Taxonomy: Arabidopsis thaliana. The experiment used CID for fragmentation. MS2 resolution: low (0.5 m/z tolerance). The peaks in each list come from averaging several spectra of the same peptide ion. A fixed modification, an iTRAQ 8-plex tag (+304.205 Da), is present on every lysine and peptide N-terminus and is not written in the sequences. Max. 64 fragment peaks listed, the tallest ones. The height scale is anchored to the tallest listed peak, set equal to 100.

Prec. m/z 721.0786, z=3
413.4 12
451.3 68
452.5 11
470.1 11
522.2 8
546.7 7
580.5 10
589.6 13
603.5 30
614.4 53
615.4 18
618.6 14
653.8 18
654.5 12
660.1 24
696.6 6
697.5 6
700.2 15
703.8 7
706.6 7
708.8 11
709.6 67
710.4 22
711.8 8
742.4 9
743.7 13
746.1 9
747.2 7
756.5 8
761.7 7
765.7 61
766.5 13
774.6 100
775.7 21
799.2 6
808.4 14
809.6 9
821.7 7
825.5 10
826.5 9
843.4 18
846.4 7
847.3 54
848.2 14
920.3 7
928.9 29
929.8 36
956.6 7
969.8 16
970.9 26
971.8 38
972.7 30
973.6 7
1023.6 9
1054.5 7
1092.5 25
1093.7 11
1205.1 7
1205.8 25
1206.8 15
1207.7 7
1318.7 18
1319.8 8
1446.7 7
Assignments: y(1) 451.3 | b(7)++ 546.7 | b(8)++ 603.5 | y(2) 614.4 | y(2) iso1 615.4 | b(9)++ 660.1 | b(11)-H2O++ 765.7 | b(11)++ 774.6 | y(4)-H2O 825.5 | y(4) 843.4 | b(12)-H2O++ 847.3 | y(5) 956.6 | b(7) 1092.5 | b(7) iso1 1093.7 | b(9) 1318.7 | b(9) iso1 1319.8 | b(10) 1446.7
Leading candidate: TLEITDDILQTYK 0.98
PTMs: only the fixed ones | Molecular formula: C83[13C]14H161N21[15N]2O31 | Share of listed intensity explained: 44% | Protein: Pyrophosphate--fructose 6-phosphate 1-phosphotransferase subunit alpha 1 (PFP-ALPHA1, Q9SYP2) | Protein's organism: Arabidopsis thaliana